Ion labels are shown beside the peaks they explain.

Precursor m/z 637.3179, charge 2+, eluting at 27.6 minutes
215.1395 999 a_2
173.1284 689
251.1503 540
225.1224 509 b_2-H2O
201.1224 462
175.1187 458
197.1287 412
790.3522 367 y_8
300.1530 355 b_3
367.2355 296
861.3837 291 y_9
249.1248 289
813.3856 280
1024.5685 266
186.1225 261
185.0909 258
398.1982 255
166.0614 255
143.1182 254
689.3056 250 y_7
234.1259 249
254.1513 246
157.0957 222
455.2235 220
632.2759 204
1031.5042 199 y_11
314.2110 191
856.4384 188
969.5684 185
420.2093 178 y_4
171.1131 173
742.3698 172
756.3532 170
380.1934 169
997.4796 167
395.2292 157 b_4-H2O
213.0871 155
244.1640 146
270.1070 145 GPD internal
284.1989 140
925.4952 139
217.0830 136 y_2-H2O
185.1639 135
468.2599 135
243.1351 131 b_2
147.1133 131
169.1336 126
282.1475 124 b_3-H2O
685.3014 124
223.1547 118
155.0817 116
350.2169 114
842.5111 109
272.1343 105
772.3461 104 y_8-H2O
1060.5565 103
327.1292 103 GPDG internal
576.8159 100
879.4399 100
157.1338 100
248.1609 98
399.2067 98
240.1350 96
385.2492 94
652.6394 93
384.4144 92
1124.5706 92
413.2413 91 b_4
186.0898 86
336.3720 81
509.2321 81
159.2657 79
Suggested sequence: ELGLATGPDGKES
ID confidence: 99%
Monoisotopic mass: 1272.6198 Da
Mass error: +1.2 ppm
Bonds covered: 6 of 12
From protein: Large ribosomal subunit protein uL29 (rpmC, P9WHA7)
Protein positions: 65-77
Species: Mycobacterium tuberculosis
Neutral mass: 1272.621 Da

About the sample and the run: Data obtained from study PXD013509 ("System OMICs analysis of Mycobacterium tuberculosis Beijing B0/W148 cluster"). The analysed material came from Mycobacterium tuberculosis. Sample details: material: cells; medium: Middlebrook 7H9 with OADC; extract: whole-cell lysate, in-gel trypsin digest. Protease: trypsin. Recorded on Q Exactive.